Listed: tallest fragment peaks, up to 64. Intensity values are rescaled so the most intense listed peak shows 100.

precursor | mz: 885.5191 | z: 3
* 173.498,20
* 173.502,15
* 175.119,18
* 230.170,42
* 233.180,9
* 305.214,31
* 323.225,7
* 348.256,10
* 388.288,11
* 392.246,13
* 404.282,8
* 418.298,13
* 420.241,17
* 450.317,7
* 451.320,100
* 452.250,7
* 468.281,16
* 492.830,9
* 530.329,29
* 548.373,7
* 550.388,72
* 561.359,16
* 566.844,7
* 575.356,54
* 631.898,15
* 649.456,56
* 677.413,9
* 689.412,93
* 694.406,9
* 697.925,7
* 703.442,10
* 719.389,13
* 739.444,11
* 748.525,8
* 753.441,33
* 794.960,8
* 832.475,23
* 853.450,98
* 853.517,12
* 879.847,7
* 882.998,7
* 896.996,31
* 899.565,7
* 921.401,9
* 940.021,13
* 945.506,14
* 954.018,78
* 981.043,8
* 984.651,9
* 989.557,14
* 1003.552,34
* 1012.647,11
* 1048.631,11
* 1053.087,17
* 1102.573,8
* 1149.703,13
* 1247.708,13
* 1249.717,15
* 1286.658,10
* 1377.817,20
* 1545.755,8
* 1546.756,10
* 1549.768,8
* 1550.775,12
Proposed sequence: (+304.21)-LERPVIHIDQTGENVVVK(+304.21)
Assignment confidence: very high
Theoretical neutral mass: 2653.5412 Da
Precursor mass error: -2.2 ppm
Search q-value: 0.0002
Taxon: Rattus norvegicus
Neutral mass: 2653.535 Da
Fragment annotation: 451.320 y1; 689.412 b9(2+); 954.018 b14(2+); 550.388 y2; 649.456 y3; 575.356 b7(2+); 1003.552 b15(2+); 753.441 b10(2+); 305.214 cleaved tag; 896.996 b13(2+); 832.475 b12(2+); 1377.817 b9; 1053.087 b16(2+); 631.898 b8(2+); 945.506 b14-NH3(2+); 418.298 b1; 1149.703 b7; 1012.647 b6; 1048.631 y7; 703.442 b3; 984.651 a6; 794.960 b11-H2O(2+); 748.525 y4; 879.847 parent-NH3(3+); 566.844 b7-NH3(2+); 899.565 b5

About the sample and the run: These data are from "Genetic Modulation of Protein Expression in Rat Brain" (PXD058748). Organism of origin: Rattus norvegicus. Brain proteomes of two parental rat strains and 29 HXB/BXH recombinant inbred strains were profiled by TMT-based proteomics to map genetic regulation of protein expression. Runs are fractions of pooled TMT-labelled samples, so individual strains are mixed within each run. For digestion, trypsin was used. MS2 spectra: HCD, acquired on Orbitrap Fusion.